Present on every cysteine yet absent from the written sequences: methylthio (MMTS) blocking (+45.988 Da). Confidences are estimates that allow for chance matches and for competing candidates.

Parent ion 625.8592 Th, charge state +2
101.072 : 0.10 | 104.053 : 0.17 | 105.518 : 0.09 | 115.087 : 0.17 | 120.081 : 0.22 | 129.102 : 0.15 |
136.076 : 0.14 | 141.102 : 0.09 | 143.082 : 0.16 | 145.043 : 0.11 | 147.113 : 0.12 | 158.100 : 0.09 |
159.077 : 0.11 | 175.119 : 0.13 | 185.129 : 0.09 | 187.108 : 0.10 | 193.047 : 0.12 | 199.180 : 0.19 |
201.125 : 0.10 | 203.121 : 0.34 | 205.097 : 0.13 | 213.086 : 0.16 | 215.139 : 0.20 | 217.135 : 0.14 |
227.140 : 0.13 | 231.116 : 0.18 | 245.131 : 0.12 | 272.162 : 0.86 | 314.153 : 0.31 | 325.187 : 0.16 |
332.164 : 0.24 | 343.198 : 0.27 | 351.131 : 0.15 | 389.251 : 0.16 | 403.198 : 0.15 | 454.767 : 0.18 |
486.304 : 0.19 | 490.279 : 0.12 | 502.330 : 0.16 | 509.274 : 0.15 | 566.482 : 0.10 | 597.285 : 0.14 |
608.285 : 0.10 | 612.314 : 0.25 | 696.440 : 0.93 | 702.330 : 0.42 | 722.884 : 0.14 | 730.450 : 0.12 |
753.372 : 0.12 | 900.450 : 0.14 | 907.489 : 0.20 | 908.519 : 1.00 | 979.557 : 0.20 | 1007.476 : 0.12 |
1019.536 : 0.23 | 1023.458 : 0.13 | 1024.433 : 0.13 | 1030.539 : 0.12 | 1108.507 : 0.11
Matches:
1. SAIAPDPIPLTR (99%)
Modifications: none
Error: +0.6 ppm
Cleavages seen: 7 of 11
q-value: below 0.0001
Protein match: Serine/threonine-protein kinase WNK3 (WNK3, Q9BYP7)
Stretches of unproven order: S1-A2, P5-D6, P7-I8, L10-T11
Peaks accounted for: 159.077 -> b2; 175.119 -> y1; 272.162 -> b3; 325.187 -> b4-H2O; 343.198 -> b4; 389.251 -> y3; 454.767 -> y8^2; 486.304 -> y4; 490.279 -> y9^2; 696.440 -> y6; 908.519 -> y8; 979.557 -> y9

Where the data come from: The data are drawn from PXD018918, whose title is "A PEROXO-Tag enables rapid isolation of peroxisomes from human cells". The sample was taken from Homo sapiens. Digested with trypsin. Acquisition was done on Q Exactive HF-X.